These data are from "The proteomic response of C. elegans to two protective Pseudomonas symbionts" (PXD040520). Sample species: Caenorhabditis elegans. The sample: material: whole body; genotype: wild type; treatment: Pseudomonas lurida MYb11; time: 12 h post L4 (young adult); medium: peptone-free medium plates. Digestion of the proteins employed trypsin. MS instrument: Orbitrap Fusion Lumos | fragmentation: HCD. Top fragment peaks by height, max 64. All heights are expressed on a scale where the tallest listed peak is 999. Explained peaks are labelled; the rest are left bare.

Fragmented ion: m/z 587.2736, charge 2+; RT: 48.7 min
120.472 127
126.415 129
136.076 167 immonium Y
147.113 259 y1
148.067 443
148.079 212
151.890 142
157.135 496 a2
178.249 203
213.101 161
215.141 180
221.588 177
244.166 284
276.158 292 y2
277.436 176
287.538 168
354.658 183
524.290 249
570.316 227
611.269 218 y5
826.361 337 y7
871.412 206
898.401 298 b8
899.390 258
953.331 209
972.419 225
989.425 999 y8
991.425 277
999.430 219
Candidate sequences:
* AIYNTPSEEK + a sodium ion in place of a proton (+21.982 Da) (site open) (90%)
Protein: Vitellogenin-6 (vit-6, P18948) | Observed mass: 1172.533 Da